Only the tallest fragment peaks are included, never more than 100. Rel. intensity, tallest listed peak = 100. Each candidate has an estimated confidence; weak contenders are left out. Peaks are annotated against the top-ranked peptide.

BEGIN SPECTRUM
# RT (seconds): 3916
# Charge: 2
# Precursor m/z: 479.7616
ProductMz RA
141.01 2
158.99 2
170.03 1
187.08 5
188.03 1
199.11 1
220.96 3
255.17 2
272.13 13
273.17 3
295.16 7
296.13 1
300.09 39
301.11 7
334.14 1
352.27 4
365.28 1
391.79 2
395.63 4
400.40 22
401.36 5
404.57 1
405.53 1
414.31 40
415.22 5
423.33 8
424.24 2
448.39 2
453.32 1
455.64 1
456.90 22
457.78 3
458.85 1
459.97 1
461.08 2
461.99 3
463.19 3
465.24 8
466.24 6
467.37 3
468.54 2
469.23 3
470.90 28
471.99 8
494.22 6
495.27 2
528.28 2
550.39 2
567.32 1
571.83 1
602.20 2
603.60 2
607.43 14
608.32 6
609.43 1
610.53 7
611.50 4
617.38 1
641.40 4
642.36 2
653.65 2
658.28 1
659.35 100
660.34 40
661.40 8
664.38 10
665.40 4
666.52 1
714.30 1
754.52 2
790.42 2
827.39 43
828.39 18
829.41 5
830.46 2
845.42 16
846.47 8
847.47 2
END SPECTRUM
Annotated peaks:
  295.16 y2 +YL
  352.27 y3 +G
  465.24 y4 +L
  659.35 y6 +GH
  845.42 y7 +W
  423.33 y7^2+
  300.09 b2 +LW
  494.22 b4 +GH
  607.43 b5 +L
  664.38 b6 +G
  827.39 b7 +Y
  414.31 b7^2+
  272.13 a2
  470.90 precursor-18^2+
  495.27 b4 13C
  608.32 b5 13C
  660.34 y6 13C
  665.40 b6 13C
  828.39 b7 13C
  846.47 y7 13C
Proposed sequence: LWGHLGYL
Estimated confidence: 99%
Mods: none
Calculated mass: 957.5072 Da
Error: +1.5 ppm
Bond coverage: 6 of 7
Termini: one end was not made by the enzyme
Order not fixed by the main ion series: G3-H4

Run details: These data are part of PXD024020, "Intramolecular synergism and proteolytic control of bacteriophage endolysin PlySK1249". The study's record names Streptococcus agalactiae FSL S3-026 and Streptococcus dysgalactiae subsp. equisimilis SK1249. Protease used: trypsin. Fragment tolerance: 0.5 m/z.